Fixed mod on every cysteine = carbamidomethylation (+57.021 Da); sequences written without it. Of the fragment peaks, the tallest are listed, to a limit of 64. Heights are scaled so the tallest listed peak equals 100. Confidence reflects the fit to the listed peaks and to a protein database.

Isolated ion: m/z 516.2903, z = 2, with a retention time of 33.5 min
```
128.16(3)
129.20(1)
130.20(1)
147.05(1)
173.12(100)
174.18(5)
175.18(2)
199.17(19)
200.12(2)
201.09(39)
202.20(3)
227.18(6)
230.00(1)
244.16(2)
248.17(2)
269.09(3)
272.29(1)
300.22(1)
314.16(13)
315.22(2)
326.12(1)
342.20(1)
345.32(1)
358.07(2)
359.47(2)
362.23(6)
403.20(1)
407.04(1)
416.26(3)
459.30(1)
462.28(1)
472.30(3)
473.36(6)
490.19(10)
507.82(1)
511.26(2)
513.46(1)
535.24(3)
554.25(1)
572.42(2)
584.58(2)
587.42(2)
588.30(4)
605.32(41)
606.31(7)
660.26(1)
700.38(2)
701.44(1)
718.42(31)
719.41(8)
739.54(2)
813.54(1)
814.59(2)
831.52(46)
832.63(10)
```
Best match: SILIDQNTK
Chance of being right: 99%
Formula: C44H78N12O16
Calculated monoisotopic mass: 1030.5659 Da
Mass error: +0.2 ppm
Explained intensity: 79%
From protein: Succinate--CoA ligase [ADP-forming] subunit alpha (sucD, A0AAX3WME1)
Location: 2-10
Neutral mass: 1030.566 Da
Explained peaks:
173.12: a2
201.09: b2
248.17: y2
314.16: b3
362.23: y3
416.26: y7++
472.30: y4-H2O
490.19: y4
587.42: y5-H2O
588.30: y5-NH3
605.32: y5
606.31: y5 isotope
718.42: y6
719.41: y6 isotope
814.59: y7-NH3
831.52: y7
832.63: y7 isotope

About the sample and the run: Source organism: Methylorubrum extorquens PA1. The study examines how rare-earth elements such as La3+ regulate methanol dehydrogenases and other proteins in the phyllosphere bacterium Methylobacterium extorquens PA1. Proteomes of bacteria recovered from Arabidopsis thaliana leaves (in planta) were compared with those of bacteria grown on plates, and La3+-regulated proteins were identified in defined media. Sample conditions: strain: PA1; material: bacterial cells. Peptides were generated by digestion with trypsin. Mass spectrometer: Orbitrap Fusion. Fragmentation method: HCD. Fragments were measured at unit resolution, so match them within 0.5 m/z.